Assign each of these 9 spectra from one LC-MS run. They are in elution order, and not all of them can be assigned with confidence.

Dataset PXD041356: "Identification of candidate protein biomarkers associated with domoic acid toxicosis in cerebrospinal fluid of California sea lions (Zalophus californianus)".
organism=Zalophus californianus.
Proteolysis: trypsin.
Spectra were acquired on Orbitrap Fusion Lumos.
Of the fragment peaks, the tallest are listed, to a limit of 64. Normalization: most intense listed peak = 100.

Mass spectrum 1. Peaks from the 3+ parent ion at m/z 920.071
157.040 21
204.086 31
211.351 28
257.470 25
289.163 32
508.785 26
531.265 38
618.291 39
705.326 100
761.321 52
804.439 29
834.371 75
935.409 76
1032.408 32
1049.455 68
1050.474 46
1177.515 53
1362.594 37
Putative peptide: QSSYGQQPYNNQGQQNTESSGGQGGR with an M+1 precursor (highly likely)
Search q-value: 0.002
Protein: TATA-binding protein-associated factor 2N isoform X1 (TAF15, A0A6J2FPE1)
Protein positions: 75-100
Fragment ions: 289.163 -> y3 | 531.265 -> y6 | 618.291 -> y7 | 705.326 -> y8 | 834.371 -> y9 | 935.409 -> y10 | 1049.455 -> y11 | 1177.515 -> y12 | 1362.594 -> y14 | 761.321 -> b7-H2O

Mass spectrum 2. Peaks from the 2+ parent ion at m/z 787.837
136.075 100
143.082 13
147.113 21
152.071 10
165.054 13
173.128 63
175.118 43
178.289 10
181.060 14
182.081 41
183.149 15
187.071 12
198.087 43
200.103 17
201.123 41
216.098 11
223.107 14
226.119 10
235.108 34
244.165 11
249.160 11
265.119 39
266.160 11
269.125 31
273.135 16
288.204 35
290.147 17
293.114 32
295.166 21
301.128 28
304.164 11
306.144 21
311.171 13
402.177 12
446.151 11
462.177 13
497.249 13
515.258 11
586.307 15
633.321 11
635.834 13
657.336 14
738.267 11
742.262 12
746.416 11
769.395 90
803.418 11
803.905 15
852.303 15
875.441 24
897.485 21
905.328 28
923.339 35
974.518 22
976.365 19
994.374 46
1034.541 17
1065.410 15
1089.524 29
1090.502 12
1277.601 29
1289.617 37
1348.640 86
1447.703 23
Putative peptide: YEGSGEDGGAAAQSLY (almost certain)
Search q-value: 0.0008
Protein: Fructose-bisphosphate aldolase (ALDOC, A0A6J2FPD2)
Protein positions: 343-358
Fragment ions: 182.081 -> y1 | 295.166 -> y2 | 293.114 -> b2 | 738.267 -> b7 | 852.303 -> b9 | 923.339 -> b10 | 994.374 -> b11 | 1065.410 -> b12 | 905.328 -> b10-H2O | 976.365 -> b11-H2O | 265.119 -> a2 | 200.103 -> int(GAA) | 136.075 -> imm Y

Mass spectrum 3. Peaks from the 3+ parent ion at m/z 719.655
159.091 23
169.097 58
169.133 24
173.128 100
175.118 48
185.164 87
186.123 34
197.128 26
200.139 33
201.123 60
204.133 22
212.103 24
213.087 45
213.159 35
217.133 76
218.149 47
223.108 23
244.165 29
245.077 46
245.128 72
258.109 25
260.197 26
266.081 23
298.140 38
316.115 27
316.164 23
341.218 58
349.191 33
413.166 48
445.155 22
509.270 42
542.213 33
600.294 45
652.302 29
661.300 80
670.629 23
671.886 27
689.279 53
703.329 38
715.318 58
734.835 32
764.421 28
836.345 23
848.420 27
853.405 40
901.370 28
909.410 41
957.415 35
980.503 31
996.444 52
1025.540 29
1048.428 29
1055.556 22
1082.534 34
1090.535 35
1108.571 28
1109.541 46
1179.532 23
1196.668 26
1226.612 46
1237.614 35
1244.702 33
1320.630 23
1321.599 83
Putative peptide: FPAEDEFPDLSGHN[Deamidated]NHMAK (highly likely); or FPAEDEFPDLSGHNN[Deamidated]HMAK (less likely)
The site of the modification is ambiguous.
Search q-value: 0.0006
Protein: Creatine kinase B-type (CKB, A0A6J2B855)
Protein positions: 14-32
Fragment ions for the leading candidate: 218.149 -> y2 | 349.191 -> y3 | 600.294 -> y5 | 715.318 -> y6 | 909.410 -> y8 | 996.444 -> y9 | 1321.599 -> y12 | 661.300 -> y12²⁺ | 734.835 -> y13²⁺ | 670.629 -> y18³⁺ | 245.128 -> b2 | 316.164 -> b3 | 689.279 -> b6 | 836.345 -> b7 | 1048.428 -> b9 | 200.139 -> y2-H2O | 201.123 -> y2-NH3 | 652.302 -> y12-H2O²⁺ | 217.133 -> a2 | 298.140 -> int(PAE) | 316.115 -> int(AED) | 413.166 -> int(PAED) | 445.155 -> int(AEDE) | 542.213 -> int(PAEDE)

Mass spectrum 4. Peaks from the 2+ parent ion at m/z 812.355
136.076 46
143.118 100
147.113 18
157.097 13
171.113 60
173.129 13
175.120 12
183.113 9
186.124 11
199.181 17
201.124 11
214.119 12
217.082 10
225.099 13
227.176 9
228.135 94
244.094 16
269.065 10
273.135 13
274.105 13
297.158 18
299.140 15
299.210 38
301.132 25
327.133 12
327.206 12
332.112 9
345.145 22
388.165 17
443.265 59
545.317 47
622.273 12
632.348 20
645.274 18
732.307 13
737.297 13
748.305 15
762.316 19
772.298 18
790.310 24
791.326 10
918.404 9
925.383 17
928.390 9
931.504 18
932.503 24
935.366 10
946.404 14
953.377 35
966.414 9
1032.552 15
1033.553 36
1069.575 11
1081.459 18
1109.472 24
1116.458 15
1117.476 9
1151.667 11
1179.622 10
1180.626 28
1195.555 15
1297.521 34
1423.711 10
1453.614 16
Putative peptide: AVGVSEDSFSHYYY (almost certain)
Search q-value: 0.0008
Protein: Complement C4-B-like (LOC113927201, A0A6J2DQU4)
Protein positions: 493-506
Fragment ions: 345.145 -> y2 | 645.274 -> y4 | 732.307 -> y5 | 966.414 -> y7 | 1081.459 -> y8 | 1297.521 -> y10 | 1453.614 -> y12 | 171.113 -> b2 | 228.135 -> b3 | 327.206 -> b4 | 143.118 -> a2 | 299.210 -> a4 | 332.112 -> int(SED) | 388.165 -> int(SHY) | 136.076 -> imm Y

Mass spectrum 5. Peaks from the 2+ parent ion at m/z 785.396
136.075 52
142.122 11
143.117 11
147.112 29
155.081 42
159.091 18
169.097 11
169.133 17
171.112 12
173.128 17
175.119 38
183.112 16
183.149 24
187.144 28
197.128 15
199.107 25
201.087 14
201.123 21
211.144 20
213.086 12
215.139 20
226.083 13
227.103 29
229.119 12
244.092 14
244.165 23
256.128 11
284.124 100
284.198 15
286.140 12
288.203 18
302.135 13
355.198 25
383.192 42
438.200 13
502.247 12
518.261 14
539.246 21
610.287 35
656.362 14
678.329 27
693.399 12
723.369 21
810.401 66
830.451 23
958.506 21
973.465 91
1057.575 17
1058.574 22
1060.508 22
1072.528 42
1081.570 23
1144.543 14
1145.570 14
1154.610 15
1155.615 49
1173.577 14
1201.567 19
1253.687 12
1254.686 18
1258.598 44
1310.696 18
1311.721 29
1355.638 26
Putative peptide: LTPGEVYSLATCSTK (almost certain)
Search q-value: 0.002
Protein: Neuronal pentraxin-1 (NPTX1, A0A6J2AW27)
Protein positions: 386-400
Fragment ions: 147.112 -> y1 | 438.200 -> y4 | 539.246 -> y5 | 610.287 -> y6 | 723.369 -> y7 | 810.401 -> y8 | 973.465 -> y9 | 1072.528 -> y10 | 1201.567 -> y11 | 1258.598 -> y12 | 1355.638 -> y13 | 678.329 -> y13²⁺ | 215.139 -> b2 | 197.128 -> b2-H2O | 187.144 -> a2 | 284.198 -> a3 | 256.128 -> int(TPG) | 284.124 -> int(PGE) | 286.140 -> int(GEV) | 383.192 -> int(PGEV) | 136.075 -> imm Y

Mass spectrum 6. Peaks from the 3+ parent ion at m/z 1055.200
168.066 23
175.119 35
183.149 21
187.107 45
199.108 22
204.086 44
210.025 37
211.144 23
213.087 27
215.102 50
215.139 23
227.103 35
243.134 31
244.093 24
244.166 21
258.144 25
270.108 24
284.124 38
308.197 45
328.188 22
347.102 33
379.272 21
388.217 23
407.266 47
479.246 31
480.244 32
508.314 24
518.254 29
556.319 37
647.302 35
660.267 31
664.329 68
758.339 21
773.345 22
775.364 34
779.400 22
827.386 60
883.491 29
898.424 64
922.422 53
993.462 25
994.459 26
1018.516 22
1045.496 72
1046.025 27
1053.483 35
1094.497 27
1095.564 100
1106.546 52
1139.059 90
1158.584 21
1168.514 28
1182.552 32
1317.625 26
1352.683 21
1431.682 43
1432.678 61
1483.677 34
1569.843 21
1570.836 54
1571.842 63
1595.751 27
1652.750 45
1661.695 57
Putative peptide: C[Carbamidomethyl]GEEALIIPPDAVALDC[Carbamidomethyl]KDPDEVVPVGQR with an M+1 precursor (more likely than not)
Fragment ions: 175.119 -> y1 | 556.319 -> y5 | 883.491 -> y8 | 1095.564 -> y10 | 1139.059 -> y21²⁺ | 347.102 -> b3 | 660.267 -> b6 | 773.345 -> b7 | 1595.751 -> y14-H2O

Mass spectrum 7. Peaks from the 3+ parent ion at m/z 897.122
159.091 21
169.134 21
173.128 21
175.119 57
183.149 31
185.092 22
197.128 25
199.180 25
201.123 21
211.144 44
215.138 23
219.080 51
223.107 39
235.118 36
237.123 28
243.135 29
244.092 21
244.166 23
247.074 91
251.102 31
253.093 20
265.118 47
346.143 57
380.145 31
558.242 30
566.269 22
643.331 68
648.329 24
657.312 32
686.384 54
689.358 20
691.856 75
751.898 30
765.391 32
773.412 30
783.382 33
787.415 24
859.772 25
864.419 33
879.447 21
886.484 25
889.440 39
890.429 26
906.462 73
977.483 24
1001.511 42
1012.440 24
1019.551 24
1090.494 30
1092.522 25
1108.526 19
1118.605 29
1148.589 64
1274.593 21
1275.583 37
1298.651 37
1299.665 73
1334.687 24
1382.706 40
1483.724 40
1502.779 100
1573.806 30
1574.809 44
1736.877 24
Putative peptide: DMVLPTETEVAPATDVLPFKETER with an M+1 precursor (highly likely)
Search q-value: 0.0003
Protein: Microtubule-associated protein (MAP4, A0A6P9EYT9)
Protein positions: 334-357
Fragment ions: 175.119 -> y1 | 906.462 -> y7 | 1019.551 -> y8 | 1118.605 -> y9 | 1334.687 -> y11 | 1502.779 -> y13 | 751.898 -> y13²⁺ | 1573.806 -> y14 | 787.415 -> y14²⁺ | 247.074 -> b2 | 346.143 -> b3 | 889.440 -> y7-NH3 | 219.080 -> a2 | 558.242 -> int(PTETE) | 657.312 -> int(PTETEV) | 1574.809 -> y14 M+1

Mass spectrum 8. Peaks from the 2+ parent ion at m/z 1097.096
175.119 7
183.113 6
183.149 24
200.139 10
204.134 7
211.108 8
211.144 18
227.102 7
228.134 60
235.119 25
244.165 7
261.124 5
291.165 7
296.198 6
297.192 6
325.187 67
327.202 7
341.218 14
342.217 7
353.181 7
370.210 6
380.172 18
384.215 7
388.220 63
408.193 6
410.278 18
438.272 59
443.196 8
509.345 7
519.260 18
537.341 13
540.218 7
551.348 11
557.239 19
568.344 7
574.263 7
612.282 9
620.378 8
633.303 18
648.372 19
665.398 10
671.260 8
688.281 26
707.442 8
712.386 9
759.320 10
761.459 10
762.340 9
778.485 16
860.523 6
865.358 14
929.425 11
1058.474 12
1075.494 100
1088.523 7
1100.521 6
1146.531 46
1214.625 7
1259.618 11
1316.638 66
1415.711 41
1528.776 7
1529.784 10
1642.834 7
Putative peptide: LNLPINLVGLAPLCENMPSGK (almost certain)
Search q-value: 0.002
Protein: Cytosol aminopeptidase (LAP3, A0A6J2DK15)
Protein positions: 322-342
Fragment ions: 204.134 -> y2 | 291.165 -> y3 | 388.220 -> y4 | 519.260 -> y5 | 633.303 -> y6 | 762.340 -> y7 | 865.358 -> y8 | 1075.494 -> y10 | 1146.531 -> y11 | 1259.618 -> y12 | 1316.638 -> y13 | 1415.711 -> y14 | 1528.776 -> y15 | 1642.834 -> y16 | 228.134 -> b2 | 341.218 -> b3 | 438.272 -> b4 | 665.398 -> b6 | 778.485 -> b7 | 370.210 -> y4-H2O | 1058.474 -> y10-NH3 | 211.108 -> b2-NH3 | 648.372 -> b6-NH3 | 761.459 -> b7-NH3 | 860.523 -> b8-NH3 | 200.139 -> a2 | 410.278 -> a4 | 183.149 -> int(LP-CO) | 211.144 -> int(LP) | 325.187 -> int(NLP) | 327.202 -> int(NLV) | 443.196 -> int(PLCE) | 537.341 -> int(PINLV) | 557.239 -> int(PLCEN) | 688.281 -> int(PLCENM) | 1529.784 -> y15 M+1

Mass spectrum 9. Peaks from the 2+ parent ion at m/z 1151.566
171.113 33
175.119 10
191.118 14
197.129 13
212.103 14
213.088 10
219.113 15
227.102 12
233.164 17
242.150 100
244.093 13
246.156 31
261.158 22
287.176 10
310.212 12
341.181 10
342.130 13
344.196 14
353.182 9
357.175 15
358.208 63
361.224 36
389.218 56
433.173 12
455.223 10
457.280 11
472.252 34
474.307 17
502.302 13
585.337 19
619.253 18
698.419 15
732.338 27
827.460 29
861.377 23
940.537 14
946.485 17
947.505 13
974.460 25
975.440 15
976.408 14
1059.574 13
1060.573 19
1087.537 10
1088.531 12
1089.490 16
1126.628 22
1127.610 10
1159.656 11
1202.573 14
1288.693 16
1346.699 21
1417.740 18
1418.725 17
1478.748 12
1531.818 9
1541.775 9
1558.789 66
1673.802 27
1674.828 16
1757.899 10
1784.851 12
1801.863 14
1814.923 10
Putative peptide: FPEDGPELEEVLTQ[Deamidated]LATADAR (about even)
Fragment ions: 175.119 -> y1 | 246.156 -> y2 | 947.505 -> y9 | 1060.573 -> y10 | 1159.656 -> y11 | 1288.693 -> y12 | 1417.740 -> y13